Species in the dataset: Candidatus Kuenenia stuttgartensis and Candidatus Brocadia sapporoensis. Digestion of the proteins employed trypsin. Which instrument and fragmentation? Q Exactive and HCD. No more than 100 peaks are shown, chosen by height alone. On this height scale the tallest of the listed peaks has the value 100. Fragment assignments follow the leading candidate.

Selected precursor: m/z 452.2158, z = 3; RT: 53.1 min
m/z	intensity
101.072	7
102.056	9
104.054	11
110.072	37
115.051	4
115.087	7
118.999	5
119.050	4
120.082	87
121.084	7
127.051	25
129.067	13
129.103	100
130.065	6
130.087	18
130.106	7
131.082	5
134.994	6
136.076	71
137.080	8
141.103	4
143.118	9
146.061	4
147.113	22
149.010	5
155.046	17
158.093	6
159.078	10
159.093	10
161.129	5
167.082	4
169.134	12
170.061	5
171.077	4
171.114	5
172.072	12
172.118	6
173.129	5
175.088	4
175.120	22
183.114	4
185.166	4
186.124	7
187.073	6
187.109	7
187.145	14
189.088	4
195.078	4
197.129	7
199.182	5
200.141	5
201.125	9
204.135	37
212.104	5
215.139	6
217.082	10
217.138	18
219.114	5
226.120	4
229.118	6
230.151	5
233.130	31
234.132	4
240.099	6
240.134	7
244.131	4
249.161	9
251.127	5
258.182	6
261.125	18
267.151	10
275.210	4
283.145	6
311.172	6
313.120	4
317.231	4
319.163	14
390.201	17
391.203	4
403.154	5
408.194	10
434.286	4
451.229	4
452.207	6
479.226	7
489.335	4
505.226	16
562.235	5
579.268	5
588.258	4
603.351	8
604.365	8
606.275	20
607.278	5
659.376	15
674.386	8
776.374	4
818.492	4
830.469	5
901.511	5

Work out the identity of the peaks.
y1	147.113
y2	204.135
y3	319.163
y4	390.201
y5	505.226
y6	606.275
y8	776.374
b2	172.072
y1-18	129.103
y1-17	130.087
y2-18	186.124
y2-17	187.109
y6-18	588.258
b2-17	155.046
b5-17	562.235
internal PYF	408.194
immonium F	120.082
immonium Y	136.076
immonium F iso1	121.084
y1-18 iso1	130.106
immonium Y iso1	137.080
y4 iso1	391.203
y6 iso1	607.278

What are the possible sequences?
GNPYFAVTDADGK
Estimated confidence: secure